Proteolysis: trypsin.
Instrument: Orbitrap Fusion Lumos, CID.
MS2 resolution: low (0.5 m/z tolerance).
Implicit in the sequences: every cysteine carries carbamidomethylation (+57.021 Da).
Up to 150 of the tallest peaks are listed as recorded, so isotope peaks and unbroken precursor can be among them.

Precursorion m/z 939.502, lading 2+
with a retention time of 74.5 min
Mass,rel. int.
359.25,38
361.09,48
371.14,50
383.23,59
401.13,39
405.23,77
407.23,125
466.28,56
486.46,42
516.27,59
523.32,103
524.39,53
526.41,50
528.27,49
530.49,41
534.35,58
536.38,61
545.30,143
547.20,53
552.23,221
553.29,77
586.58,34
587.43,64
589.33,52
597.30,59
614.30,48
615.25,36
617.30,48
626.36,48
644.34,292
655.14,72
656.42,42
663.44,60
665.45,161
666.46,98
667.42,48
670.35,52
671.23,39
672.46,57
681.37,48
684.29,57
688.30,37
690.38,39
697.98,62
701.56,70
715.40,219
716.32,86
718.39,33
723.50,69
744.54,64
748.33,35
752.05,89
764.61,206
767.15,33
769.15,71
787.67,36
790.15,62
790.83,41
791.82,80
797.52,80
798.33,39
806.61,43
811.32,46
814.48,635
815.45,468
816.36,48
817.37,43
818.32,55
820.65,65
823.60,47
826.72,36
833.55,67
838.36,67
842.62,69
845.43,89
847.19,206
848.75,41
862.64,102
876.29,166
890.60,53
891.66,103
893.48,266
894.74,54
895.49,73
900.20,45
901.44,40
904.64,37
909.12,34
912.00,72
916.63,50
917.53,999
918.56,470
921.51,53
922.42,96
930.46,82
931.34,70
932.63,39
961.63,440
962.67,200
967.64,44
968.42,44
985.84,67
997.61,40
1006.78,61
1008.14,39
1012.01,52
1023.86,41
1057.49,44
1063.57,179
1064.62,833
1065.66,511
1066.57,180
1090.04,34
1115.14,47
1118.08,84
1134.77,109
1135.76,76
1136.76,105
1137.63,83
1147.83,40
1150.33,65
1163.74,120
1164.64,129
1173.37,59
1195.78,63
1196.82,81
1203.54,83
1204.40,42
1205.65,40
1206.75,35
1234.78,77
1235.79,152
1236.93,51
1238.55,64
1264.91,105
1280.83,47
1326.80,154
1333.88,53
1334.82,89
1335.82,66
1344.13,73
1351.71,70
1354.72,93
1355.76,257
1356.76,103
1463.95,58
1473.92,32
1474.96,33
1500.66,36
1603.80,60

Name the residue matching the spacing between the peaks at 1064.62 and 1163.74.
Difference 99.12, in line with valine (V) (residue mass 99.07).

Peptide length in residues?
Length: 18 residues.

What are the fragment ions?
407.23 = y3 +MTR | 536.38 = y4 +E | 917.53 = y8 | 1064.62 = y9 +F | 1163.74 = y10 +V | 1234.78 = y11 +A | 545.30 = b6 | 644.34 = b7 +V | 715.40 = b8 +A | 814.48 = b9 +V | 961.63 = b10 +F | 626.36 = b7-H2O | 930.46 = p-H2O++ | 716.32 = b8 isotope | 918.56 = y8 isotope | 962.67 = b10 isotope | 1065.66 = y9 isotope

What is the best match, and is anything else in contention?
#1 AAAALFVAVFPGNLEMTR, almost certain, 99%

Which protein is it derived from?
Membrane protein (L860_09220, A0A9X5R0L0), residues 83 to 100.

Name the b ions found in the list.
b6, b7, b8, b9 and b10.

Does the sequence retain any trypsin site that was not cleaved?
Count: 0.

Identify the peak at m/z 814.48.
The identity of the m/z 814.48 peak is b9: the first 9 residues (AAAALFVAV), charge 1+.